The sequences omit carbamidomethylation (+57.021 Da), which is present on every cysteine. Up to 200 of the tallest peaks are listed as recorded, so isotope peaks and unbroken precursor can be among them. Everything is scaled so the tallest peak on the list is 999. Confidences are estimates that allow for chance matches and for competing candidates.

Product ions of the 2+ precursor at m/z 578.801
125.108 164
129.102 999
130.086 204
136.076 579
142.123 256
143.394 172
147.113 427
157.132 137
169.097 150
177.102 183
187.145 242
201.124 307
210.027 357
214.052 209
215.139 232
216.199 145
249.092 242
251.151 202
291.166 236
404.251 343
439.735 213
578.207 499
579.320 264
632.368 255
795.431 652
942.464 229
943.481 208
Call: LTM(ox)YLDIGSK [high]
Modifications: oxidation on M3
Intensity explained: 57%
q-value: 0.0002
Neutral mass: 1155.587 Da
Residues the ladder does not order: L1-T2, L5-D6, G8-S9
Matched peaks:
y1-H2O	129.102
y1-NH3	130.086
Y immonium	136.076
y1	147.113
a2	187.145
b2	215.139
int(TM(ox))	249.092
y3	291.166
y4	404.251
y6	632.368
y7	795.431
y8	942.464

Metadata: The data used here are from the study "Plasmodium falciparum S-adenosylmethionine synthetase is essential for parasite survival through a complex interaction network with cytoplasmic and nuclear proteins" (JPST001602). Experimental condition: organism: Plasmodium falciparum; strain: NF54; extract: streptavidin pull-down of biotinylated proteins; method: nanoLC-MS/MS Orbitrap Exploris 480 DDA positive mode. The protease used was trypsin. Tandem mass spectra were obtained by HCD.